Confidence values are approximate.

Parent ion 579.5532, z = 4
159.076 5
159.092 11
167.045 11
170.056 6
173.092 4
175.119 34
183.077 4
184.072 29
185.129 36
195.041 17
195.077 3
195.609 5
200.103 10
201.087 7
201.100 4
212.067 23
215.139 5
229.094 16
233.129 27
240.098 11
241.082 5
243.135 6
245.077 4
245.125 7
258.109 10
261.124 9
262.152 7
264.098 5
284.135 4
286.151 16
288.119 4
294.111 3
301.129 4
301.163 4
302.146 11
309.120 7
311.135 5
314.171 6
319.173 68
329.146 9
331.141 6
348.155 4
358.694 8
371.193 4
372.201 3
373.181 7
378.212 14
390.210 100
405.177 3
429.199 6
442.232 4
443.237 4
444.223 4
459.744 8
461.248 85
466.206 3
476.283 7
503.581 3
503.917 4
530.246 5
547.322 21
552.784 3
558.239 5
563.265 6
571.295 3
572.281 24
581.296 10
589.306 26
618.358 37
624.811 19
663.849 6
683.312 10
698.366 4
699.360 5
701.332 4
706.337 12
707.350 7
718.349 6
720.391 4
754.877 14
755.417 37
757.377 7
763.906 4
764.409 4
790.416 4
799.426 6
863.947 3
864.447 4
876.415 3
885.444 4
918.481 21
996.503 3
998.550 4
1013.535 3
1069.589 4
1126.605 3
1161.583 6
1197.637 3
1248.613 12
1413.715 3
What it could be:
1) ALEDEKAKLAQELSAEQAAGSR (99%)
Chemical formula: C96H163N29O37
Precursor neutral mass: 2314.184 Da
Annotation:
159.076,internal SA
173.092,internal AE-CO
175.119,y1
183.077,internal AE-H2O
185.129,b2
195.609,y4 2+
200.103,internal AQ
201.087,internal AE
215.139,internal LE-CO
240.098,internal QE-H2O
243.135,internal LE
245.077,internal ED
245.125,y2-NH3
258.109,internal QE
262.152,y2
286.151,y6-H2O 2+
288.119,internal SAE
301.163,y3-H2O
302.146,y3-NH3
311.135,internal AQE-H2O
314.171,b3
319.173,y3
329.146,internal AQE
371.193,internal QEL
372.201,y4-H2O
373.181,y4-NH3
390.210,y4
429.199,b4
442.232,internal LAQE
443.237,b8 2+
444.223,y5-NH3
461.248,y5
530.246,a5
558.239,b5
571.295,y6-H2O
572.281,y6-NH3
589.306,y6
663.849,b12 2+
707.350,y14-NH3 2+
718.349,y7
720.391,b13 2+
757.377,b7
763.906,b14 2+
764.409,b14 2+ isotope
790.416,b15-H2O 2+
799.426,b15 2+
863.947,b16 2+
864.447,b16 2+ isotope
876.415,y9
998.550,b9
1069.589,b10
Probably co-isolated: NNPYSGWYHAATTVR [z=3] - b2 229.094, y4 476.283, y5 547.322, y6 618.358, y7 755.417, y8 918.481, y10 1161.583, y11 1248.613

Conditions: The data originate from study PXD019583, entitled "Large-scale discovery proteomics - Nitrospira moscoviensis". Organism of origin: Nitrospira moscoviensis. The protein sample was treated with trypsin for digestion. Mass spectrometer: Q Exactive.